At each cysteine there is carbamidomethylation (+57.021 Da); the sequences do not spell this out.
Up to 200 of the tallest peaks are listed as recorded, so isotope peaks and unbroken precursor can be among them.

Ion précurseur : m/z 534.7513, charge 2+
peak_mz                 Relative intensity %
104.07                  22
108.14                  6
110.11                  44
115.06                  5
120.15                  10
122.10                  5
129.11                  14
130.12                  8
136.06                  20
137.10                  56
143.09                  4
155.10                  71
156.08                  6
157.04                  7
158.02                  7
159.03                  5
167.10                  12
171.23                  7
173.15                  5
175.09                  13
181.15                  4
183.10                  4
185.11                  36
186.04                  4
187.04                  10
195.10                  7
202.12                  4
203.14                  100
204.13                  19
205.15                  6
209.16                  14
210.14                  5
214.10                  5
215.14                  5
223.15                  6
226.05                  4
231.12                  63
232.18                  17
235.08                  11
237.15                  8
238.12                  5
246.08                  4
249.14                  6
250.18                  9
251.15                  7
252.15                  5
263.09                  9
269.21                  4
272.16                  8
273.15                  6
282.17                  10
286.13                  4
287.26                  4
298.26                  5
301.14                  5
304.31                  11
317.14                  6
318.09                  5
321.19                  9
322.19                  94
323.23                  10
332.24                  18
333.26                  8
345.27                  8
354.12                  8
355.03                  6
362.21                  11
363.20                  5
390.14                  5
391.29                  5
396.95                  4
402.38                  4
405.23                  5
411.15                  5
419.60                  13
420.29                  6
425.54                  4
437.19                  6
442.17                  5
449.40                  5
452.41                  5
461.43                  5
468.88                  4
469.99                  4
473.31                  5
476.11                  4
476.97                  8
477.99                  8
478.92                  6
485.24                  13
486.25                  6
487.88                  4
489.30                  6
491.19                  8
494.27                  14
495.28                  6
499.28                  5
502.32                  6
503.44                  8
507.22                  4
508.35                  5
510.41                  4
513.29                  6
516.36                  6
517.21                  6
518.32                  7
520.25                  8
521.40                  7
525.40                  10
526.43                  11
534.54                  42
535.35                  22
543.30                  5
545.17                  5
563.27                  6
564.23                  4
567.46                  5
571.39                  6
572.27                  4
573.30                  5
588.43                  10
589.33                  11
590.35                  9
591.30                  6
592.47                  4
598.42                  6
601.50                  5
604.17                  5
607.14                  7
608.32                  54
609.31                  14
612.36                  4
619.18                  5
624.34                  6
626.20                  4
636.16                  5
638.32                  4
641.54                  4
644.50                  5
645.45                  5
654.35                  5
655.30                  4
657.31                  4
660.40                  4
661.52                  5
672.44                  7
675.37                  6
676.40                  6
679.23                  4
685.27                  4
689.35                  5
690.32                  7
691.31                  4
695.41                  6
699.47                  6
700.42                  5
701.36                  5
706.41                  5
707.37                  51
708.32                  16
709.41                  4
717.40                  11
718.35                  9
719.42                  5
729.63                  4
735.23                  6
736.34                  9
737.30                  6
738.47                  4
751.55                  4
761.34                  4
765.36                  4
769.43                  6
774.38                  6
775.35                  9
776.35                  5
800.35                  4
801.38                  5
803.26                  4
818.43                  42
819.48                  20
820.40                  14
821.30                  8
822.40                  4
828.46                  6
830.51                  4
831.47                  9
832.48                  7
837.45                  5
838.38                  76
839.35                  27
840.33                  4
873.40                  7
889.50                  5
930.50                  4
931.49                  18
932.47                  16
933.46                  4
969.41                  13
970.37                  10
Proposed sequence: VMMVNGDHR[Label:13C(6)15N(4)]
Certainty: very strong, 99%
Modifications: a heavy SILAC label on R9
Monoisotopic mass: 1067.4880 Da
Explained intensity: 33%
Measured neutral mass: 1067.488 Da
What each peak is: 185.11 y1, 322.19 y2, 437.19 y3, 494.27 y4, 608.32 y5, 707.37 y6, 838.38 y7, 969.41 y8, 485.24 y8++, 231.12 b2, 362.21 b3, 167.10 y1-H2O, 689.35 y6-H2O, 203.14 a2, 104.07 Imm-M, 110.11 Imm-H, 495.28 y4 isotope, 609.31 y5 isotope, 708.32 y6 isotope, 839.35 y7 isotope, 970.37 y8 isotope

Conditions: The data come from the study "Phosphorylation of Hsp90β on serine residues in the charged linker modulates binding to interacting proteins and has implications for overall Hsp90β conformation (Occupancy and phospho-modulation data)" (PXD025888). In terms of species, the sample is from Homo sapiens. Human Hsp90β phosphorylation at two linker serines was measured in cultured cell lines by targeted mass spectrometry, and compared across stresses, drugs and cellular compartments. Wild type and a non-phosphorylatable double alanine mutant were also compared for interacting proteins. Acquired on Orbitrap Fusion. Fragment m/z values are accurate only to about 0.5.